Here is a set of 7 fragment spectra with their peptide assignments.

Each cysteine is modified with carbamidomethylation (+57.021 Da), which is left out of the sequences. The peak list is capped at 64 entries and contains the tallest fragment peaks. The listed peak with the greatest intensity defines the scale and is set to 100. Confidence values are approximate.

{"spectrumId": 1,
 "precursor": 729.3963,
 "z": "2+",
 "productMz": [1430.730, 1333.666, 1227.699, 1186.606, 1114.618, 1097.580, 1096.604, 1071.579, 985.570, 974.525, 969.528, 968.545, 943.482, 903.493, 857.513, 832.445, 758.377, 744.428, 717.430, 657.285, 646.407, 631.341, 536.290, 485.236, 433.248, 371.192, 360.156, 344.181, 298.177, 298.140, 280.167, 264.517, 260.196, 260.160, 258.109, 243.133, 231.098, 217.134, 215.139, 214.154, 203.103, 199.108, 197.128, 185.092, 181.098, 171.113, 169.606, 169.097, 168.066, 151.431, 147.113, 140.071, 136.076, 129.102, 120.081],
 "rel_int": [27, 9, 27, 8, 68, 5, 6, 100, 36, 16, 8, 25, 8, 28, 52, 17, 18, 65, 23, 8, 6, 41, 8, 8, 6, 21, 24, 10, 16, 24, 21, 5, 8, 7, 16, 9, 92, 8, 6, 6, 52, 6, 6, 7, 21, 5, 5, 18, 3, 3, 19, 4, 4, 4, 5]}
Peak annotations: y1 +K at 147.113, y2 +I at 260.196, y5 +NQE at 631.341, y6 +I at 744.428, y7 +I at 857.513, y8 +Q at 985.570, y9 +E at 1114.618, y10 +I at 1227.699, b2 +TE at 231.098, b3 +I at 344.181, y1-H2O at 129.102, y8-NH3 at 968.545, y9-H2O at 1096.604, y9-NH3 at 1097.580, a2 at 203.103, EI-CO internal at 215.139, EI internal at 243.133, EQ internal at 258.109, IEQ internal at 371.192, INQE internal at 485.236
Putative IDs: {"TEIEQIINQEIK": 0.99}
Monoisotopic mass: 1456.7773 Da; Error: +0.5 ppm; Bond coverage: 8 of 11; Protein: Uncharacterized protein LOC113500407 isoform X1 (LOC113500407, A0A7E5W9T4); Protein positions: 258-269

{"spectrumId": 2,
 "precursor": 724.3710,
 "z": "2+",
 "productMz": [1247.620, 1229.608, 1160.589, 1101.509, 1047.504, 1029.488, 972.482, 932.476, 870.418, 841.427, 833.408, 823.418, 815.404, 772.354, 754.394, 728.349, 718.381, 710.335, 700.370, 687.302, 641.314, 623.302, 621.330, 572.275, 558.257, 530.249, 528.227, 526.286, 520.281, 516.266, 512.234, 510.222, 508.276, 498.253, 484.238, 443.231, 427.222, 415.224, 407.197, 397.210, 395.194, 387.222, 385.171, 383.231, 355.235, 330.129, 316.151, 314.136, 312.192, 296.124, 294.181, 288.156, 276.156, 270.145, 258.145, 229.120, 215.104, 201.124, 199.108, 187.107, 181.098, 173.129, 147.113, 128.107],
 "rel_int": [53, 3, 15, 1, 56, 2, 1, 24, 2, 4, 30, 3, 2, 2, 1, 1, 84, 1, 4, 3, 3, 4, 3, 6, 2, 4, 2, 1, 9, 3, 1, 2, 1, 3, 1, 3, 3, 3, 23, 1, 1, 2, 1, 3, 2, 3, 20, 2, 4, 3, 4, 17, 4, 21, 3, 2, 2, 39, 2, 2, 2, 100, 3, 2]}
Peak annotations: y1 +K at 147.113, y2 +E at 276.156, y3 +M at 407.197, y4 +I at 520.281, y5 +T at 621.330, y6 +P at 718.381, y7 +D at 833.408, y8 +V at 932.476, y9 +D at 1047.504, y10 +L at 1160.589, y11 +S at 1247.620, b2 +SI at 201.124, b3 +S at 288.156, b5 +LD at 516.266, y2-H2O at 258.145, y6-H2O at 700.370, y7-H2O at 815.404, y9-H2O at 1029.488, y11-H2O at 1229.608, b3-H2O at 270.145, b4-H2O at 383.231, b5-H2O at 498.253, a2 at 173.129, PT-H2O internal at 181.098, DV-CO internal at 187.107, PT internal at 199.108, DV internal at 215.104, LD internal at 229.120, PTI-H2O internal at 294.181, DPT-H2O internal at 296.124, PTI internal at 312.192, DPT internal at 314.136, SLD internal at 316.151, DVD internal at 330.129, DPTI internal at 427.222, PTIM internal at 443.231, PTIME internal at 572.275
Putative IDs: {"SISLDVDPTIMEK": 0.99}
Monoisotopic mass: 1446.7276 Da; Error: -0.1 ppm; Bond coverage: 11 of 12; Protein: PIH1 domain-containing protein 1 (LOC113497228, A0A7E5VVW0); Protein positions: 5-17

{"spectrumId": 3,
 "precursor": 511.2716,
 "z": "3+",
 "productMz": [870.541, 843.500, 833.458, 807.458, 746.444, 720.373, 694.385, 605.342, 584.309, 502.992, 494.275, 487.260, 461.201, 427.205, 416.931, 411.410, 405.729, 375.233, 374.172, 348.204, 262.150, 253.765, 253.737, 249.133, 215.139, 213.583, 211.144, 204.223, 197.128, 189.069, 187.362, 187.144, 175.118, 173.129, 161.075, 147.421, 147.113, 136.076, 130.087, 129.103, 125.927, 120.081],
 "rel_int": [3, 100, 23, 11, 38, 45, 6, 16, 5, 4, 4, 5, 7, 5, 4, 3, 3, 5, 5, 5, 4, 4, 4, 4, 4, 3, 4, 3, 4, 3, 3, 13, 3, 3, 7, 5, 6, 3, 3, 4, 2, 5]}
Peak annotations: y1 +K at 147.113, y3^2+ +LI at 187.144, y6 +PEF at 746.444, y7 +P at 843.500, b5 at 461.201, y1-H2O at 129.103, y1-NH3 at 130.087, VP internal at 197.128, PEF internal at 374.172, PPEFL internal at 584.309, imm(F) at 120.081
Putative IDs: {"SSTNAEVPPEFLIK": 0.90}
Monoisotopic mass: 1530.7930 Da; Error: -0.0 ppm; Bond coverage: 5 of 13; Protein: eIF-4F 25 kDa subunit (LOC113502271, A0A7E5WFT9); Protein positions: 19-32

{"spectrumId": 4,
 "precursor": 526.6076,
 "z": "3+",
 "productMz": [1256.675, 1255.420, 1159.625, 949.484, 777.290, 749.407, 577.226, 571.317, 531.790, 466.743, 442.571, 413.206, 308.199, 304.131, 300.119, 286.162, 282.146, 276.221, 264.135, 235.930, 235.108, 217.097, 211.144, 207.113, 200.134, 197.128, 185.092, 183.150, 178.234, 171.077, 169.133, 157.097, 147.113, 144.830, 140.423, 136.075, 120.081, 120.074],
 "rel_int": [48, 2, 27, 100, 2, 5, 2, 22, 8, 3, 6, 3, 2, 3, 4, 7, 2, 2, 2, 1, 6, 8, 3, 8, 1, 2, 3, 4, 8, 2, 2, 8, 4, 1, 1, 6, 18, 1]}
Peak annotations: y5 at 571.317, y5^2+ at 286.162, y9 at 949.484, y10^2+ +L at 531.790, y11 +P at 1159.625, y12 +P at 1256.675, b2 +FS at 235.108, b2-H2O at 217.097, b3-H2O at 304.131, a2 at 207.113, SP-CO internal at 157.097, PL-CO internal at 183.150, SP internal at 185.092, PL internal at 211.144, SPP-H2O internal at 264.135, SPP internal at 282.146, PPL internal at 308.199, imm(F) at 120.081
Putative IDs: {"FSSPPLPGSHPTTPR": 0.90}
Monoisotopic mass: 1576.7998 Da; Error: +0.7 ppm; Bond coverage: 6 of 14

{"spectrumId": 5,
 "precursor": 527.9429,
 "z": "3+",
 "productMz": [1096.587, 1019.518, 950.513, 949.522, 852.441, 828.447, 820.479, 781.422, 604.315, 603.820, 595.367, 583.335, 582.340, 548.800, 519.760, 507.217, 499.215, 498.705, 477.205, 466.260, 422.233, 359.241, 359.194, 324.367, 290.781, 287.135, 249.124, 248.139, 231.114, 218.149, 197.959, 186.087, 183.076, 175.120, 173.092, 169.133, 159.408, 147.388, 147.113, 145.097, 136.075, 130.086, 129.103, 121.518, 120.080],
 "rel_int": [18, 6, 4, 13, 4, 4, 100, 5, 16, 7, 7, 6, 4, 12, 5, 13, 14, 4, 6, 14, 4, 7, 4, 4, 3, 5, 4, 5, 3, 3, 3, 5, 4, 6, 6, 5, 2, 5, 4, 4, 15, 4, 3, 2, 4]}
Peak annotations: y1 +R at 175.120, y3 +LA at 359.241, y5 +HV at 595.367, y7 +PQ at 820.479, y8 +E at 949.522, y9 +F at 1096.587, y9^2+ at 548.800, b2 +AT at 173.092, b3 +N at 287.135, y8-H2O^2+ at 466.260, y10-H2O^2+ at 603.820, y10-NH3^2+ at 604.315, a2 at 145.097, NA internal at 186.087, imm(F) at 120.080
Putative IDs: {"ATNAQFEPQHVLAR": 0.99}
Monoisotopic mass: 1580.8059 Da; Error: +0.6 ppm; Bond coverage: 8 of 13

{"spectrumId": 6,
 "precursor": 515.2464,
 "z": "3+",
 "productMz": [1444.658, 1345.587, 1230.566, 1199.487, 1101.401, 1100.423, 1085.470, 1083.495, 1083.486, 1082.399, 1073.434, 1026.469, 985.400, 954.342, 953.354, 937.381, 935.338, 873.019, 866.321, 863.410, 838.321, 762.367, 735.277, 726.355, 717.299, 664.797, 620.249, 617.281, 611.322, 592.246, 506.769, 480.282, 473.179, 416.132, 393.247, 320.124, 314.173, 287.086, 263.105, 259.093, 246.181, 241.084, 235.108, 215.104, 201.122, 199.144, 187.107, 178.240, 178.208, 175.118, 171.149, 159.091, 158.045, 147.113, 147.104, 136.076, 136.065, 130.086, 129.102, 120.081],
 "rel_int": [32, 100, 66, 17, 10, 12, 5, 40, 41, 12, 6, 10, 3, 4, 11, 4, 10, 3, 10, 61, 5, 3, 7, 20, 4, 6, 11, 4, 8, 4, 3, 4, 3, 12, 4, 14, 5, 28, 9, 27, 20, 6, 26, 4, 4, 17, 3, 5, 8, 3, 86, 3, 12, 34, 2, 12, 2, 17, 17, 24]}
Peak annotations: y1 +K at 147.113, y2 +V at 246.181, y3 +F at 393.247, y4 +S at 480.282, y5 +M at 611.322, y6 +D at 726.355, y7 +H at 863.410, y8 +Y at 1026.469, y9 +G at 1083.495, y10 +F at 1230.566, y11 +D at 1345.587, y12 +V at 1444.658, b2 +VV at 199.144, b3 +D at 314.173, y1-H2O at 129.102, y1-NH3 at 130.086, a2 at 171.149, VD-CO internal at 187.107, VD internal at 215.104, SF internal at 235.108, DF internal at 263.105, DFG internal at 320.124, GYHD internal at 473.179, imm(F) at 120.081, imm(Y) at 136.076
Putative IDs: {"VVDFGYHDMSFVK": 0.99}
Monoisotopic mass: 1542.7177 Da; Error: -0.2 ppm; Bond coverage: 12 of 12; Protein: Small RNA 2'-O-methyltransferase (LOC113494504, A0A7E5VK56); Protein positions: 90-102

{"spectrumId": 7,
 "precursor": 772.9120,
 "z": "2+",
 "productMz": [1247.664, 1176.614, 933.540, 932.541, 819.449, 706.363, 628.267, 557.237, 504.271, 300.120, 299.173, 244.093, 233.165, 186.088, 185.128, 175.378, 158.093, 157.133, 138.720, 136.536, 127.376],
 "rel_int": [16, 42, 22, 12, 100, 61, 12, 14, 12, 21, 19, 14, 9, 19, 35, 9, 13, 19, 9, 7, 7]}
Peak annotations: y4 at 504.271, y6 +TT at 706.363, y7 +L at 819.449, y8 +L at 932.541, b2 +IA at 185.128, b3 +N at 299.173, a2 at 157.133, AN-CO internal at 158.093, AN internal at 186.088, DQ internal at 244.093
Putative IDs: {"IANADQLLTTDIEK": 0.90}
Monoisotopic mass: 1543.8094 Da; Error: +0.1 ppm; Bond coverage: 6 of 13; Protein: ATP-binding cassette sub-family D member 3 (LOC113502384, A0A7E5WH80); Protein positions: 192-205

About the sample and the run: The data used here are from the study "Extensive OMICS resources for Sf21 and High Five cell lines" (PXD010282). The study's record names Spodoptera frugiperda and Trichoplusia ni. The proteins underwent trypsin digestion. Note that fragments of known charge are reported as if singly charged.